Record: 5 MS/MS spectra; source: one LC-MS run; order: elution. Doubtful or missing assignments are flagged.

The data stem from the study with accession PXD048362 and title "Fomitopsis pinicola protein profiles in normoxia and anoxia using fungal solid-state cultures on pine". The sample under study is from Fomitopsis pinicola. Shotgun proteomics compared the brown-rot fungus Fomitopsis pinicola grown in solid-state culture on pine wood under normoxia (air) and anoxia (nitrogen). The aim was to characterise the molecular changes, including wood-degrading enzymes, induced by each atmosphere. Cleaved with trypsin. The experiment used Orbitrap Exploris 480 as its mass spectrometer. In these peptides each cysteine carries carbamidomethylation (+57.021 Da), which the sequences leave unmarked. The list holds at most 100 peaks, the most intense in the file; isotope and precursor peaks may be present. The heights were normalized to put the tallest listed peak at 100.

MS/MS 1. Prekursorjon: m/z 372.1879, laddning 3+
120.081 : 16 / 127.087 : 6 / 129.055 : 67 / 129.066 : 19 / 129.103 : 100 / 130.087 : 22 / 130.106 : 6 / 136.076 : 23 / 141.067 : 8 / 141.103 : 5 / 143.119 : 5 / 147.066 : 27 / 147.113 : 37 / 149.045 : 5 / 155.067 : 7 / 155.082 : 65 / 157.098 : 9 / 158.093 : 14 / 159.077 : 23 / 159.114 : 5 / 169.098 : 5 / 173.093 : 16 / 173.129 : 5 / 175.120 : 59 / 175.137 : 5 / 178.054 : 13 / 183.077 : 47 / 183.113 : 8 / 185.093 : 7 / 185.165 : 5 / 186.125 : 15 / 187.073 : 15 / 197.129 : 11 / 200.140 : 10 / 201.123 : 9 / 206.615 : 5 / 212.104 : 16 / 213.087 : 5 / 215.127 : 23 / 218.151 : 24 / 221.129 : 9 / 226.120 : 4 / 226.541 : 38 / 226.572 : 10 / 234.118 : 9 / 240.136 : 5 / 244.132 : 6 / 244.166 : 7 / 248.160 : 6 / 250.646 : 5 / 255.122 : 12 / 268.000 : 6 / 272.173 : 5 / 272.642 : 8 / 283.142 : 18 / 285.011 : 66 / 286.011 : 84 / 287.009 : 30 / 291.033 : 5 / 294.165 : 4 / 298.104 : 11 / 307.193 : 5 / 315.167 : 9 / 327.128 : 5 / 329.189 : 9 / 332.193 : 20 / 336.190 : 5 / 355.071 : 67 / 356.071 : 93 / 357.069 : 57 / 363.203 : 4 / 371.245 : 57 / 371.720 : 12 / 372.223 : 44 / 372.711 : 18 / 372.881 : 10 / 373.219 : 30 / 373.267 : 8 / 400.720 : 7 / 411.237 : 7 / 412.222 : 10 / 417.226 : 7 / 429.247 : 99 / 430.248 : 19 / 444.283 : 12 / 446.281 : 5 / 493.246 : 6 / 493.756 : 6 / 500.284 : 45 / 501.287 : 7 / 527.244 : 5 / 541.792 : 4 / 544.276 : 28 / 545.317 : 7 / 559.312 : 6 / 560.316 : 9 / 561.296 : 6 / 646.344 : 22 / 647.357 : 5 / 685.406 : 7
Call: GADADGKPLDR [0.90]
Peaks accounted for: 175.120: y1; 500.284: y4; 250.646: y4^2+; 685.406: y6; 400.720: y7^2+; 493.756: y9^2+; 129.066: b2; 158.093: y1-17; 501.287: y4 isotope

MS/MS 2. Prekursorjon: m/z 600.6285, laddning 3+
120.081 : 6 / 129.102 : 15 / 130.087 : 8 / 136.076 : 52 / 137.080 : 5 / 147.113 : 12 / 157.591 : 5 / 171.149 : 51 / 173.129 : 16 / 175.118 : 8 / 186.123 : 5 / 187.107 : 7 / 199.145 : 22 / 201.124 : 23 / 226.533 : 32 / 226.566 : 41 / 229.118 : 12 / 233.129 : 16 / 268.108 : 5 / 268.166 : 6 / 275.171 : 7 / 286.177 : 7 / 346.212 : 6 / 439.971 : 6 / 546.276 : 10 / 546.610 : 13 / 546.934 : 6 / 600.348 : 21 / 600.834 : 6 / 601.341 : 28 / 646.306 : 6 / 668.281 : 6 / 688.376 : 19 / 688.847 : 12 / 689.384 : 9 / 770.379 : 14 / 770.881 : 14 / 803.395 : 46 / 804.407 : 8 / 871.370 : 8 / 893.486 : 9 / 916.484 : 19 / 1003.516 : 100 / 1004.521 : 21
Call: YPYDEHSAHLQLAAGK [0.90]
Peaks accounted for: 147.113: y1; 275.171: y3; 346.212: y4; 688.847: y13^2+; 770.379: y14^2+; 546.276: y15^3+; 129.102: y1-18; 130.087: y1-17; 186.123: y2-18; 187.107: y2-17; 233.129: a2; 136.076: imm(Y); 137.080: imm(Y) isotope; 546.610: y15^3+ isotope; 770.881: y14^2+ isotope
Likely co-fragmented peptide: VVSIDTNAVQR, charge 2, m/z 601.33; its peaks: 175.118: y1; 199.145: b2; 286.177: b3; 688.376: y6; 803.395: y7; 916.484: y8; 1003.516: y9

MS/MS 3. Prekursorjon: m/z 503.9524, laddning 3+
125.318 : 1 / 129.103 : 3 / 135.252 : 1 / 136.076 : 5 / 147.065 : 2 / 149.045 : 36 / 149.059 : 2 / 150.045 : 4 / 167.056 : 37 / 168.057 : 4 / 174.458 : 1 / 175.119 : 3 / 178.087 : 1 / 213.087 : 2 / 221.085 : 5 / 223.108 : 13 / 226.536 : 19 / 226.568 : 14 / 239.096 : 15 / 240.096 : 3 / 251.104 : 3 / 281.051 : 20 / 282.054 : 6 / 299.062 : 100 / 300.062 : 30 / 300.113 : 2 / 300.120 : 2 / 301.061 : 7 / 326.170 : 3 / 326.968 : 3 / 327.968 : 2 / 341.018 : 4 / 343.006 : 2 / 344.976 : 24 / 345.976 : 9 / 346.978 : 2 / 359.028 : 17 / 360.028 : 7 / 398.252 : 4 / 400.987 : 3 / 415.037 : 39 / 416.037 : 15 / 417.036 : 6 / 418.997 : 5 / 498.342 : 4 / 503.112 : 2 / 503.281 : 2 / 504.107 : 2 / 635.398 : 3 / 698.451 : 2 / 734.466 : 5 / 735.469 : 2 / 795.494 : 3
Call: SYSPDLIVHPILR [0.90]
Peaks accounted for: 175.119: y1; 498.342: y4; 635.398: y5; 734.466: y6; 251.104: b2; 223.108: a2; 136.076: imm(Y); 735.469: y6 isotope

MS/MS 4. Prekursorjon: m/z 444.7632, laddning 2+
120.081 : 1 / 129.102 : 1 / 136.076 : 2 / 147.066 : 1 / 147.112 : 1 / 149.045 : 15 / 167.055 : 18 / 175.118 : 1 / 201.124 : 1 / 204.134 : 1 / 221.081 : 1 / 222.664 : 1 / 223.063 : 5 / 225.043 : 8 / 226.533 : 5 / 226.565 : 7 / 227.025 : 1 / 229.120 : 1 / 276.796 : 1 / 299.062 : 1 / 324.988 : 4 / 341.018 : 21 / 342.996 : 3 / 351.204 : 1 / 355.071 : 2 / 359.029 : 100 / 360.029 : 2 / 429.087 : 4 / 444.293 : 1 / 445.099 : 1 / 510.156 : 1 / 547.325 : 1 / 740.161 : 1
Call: IDLPVFGK [0.60]
Peaks accounted for: 147.112: y1; 204.134: y2; 351.204: y3; 547.325: y5; 229.120: b2; 129.102: y1-18; 201.124: a2; 120.081: imm(F)

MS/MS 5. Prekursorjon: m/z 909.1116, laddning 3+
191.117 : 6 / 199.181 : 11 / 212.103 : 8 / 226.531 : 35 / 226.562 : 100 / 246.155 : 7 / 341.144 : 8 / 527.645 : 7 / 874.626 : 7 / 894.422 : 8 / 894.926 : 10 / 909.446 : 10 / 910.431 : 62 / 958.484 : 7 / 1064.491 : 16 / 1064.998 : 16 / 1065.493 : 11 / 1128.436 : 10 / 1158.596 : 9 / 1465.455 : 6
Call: VLNASLPNEPSGSWDSIHVFEAAER [0.60]
Peaks accounted for: 958.484: y8; 1158.596: y10; 894.422: y16^2+; 1064.491: y19^2+; 894.926: y16^2+ isotope; 1064.998: y19^2+ isotope; 1065.493: y19^2+ 2nd isotope